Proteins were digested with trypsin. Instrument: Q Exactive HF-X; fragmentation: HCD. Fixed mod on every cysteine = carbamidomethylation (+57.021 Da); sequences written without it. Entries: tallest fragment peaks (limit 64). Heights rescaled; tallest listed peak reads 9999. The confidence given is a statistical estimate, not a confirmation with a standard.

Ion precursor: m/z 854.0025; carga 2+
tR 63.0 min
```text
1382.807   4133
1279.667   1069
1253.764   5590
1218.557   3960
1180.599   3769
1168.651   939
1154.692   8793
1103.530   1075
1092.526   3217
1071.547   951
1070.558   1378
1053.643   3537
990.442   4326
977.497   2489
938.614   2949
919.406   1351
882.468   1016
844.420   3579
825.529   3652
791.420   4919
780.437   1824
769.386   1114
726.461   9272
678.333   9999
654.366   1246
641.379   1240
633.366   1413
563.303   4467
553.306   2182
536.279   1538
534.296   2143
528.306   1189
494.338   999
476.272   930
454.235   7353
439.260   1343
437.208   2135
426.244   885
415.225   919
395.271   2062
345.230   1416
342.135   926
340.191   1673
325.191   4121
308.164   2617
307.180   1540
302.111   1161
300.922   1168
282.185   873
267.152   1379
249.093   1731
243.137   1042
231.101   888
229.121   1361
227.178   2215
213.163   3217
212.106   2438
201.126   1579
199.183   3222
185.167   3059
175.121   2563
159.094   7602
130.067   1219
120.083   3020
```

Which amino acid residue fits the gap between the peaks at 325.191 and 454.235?
gap=129.044; residue=glutamate (E); residue mass=129.043

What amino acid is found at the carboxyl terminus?
Arginine, R.

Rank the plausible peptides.
NPLEVTDLVPEVIIR
ID confidence: confident

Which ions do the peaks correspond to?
[(175.12, "y1"), (212.11, "b2"), (307.18, "b3-H2O"), (308.16, "b3-NH3"), (325.19, "b3"), (340.19, "internal-PLE"), (426.24, "a4"), (437.21, "b4-NH3"), (439.26, "internal-PLEV"), (454.24, "b4"), (536.28, "b5-NH3"), (553.31, "b5"), (726.46, "y6"), (769.39, "b7"), (825.53, "y7"), (882.47, "b8"), (938.61, "y8"), (1053.64, "y9"), (1154.69, "y10"), (1253.76, "y11"), (1382.81, "y12")]
Looks chimeric with: LLTEALGDKVQLVGDDLFVTNTAK, 3+, precursor 854.14. Ions: b2 227.18, b5 528.31, y5 534.30, y6 633.37, y7 780.44, y11 1180.60, y12 1279.67